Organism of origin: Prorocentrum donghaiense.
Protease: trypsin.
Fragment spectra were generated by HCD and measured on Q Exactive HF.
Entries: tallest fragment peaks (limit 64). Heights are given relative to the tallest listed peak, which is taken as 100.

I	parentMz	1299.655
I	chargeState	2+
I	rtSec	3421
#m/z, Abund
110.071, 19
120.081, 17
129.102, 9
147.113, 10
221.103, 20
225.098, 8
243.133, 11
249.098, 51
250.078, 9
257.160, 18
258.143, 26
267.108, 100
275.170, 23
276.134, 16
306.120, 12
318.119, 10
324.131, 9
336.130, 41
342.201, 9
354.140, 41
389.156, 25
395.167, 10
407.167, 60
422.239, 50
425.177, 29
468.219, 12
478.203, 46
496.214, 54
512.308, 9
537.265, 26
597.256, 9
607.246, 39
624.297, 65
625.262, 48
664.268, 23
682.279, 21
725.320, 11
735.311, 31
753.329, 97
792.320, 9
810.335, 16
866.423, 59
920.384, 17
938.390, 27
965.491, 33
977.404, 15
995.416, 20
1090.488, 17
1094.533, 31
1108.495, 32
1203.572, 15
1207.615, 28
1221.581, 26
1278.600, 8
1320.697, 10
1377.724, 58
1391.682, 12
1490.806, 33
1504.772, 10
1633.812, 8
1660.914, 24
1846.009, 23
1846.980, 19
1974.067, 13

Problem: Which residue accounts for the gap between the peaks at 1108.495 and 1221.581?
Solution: That is a gap of 113.086, so it matches leucine or isoleucine (L/I) (residue mass 113.084).

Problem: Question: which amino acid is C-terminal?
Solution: Residue: lysine (K).

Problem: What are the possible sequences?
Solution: EHSAAEGAGQGIIGLLEVIESDFQK, very high

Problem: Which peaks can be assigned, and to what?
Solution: 110.071 -> imm(H); 120.081 -> imm(F); 129.102 -> y1-H2O; 147.113 -> y1; 225.098 -> int(HS); 243.133 -> int(LE); 249.098 -> b2-H2O; 257.160 -> y2-H2O; 258.143 -> y2-NH3; 267.108 -> b2; 275.170 -> y2; 276.134 -> int(FQ); 336.130 -> b3-H2O; 342.201 -> int(LEV); 354.140 -> b3; 407.167 -> b4-H2O; 422.239 -> y3; 425.177 -> b4; 468.219 -> a5; 478.203 -> b5-H2O; 496.214 -> b5; 537.265 -> y4; 607.246 -> b6-H2O; 624.297 -> y5; 625.262 -> b6; 664.268 -> b7-H2O; 682.279 -> b7; 792.320 -> b9-H2O; 810.335 -> b9; 866.423 -> y7; 920.384 -> b10-H2O; 938.390 -> b10; 965.491 -> y8; 977.404 -> b11-H2O; 995.416 -> b11; 1090.488 -> b12-H2O; 1094.533 -> y9; 1108.495 -> b12; 1203.572 -> b13-H2O; 1207.615 -> y10; 1221.581 -> b13; 1278.600 -> b14; 1320.697 -> y11; 1377.724 -> y12; 1391.682 -> b15; 1490.806 -> y13; 1504.772 -> b16; 1633.812 -> b17; 1660.914 -> y15

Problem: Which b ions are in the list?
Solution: b2, b3, b4, b5, b6, b7, b9, b10, b11, b12, b13, b14, b15, b16 and b17.

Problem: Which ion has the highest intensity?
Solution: The peak at m/z 267.108 is b2: the first 2 residues (EH), charge 1+.

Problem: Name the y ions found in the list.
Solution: y1, y2, y3, y4, y5, y7, y8, y9, y10, y11, y12, y13 and y15.

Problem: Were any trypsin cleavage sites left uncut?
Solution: There are none.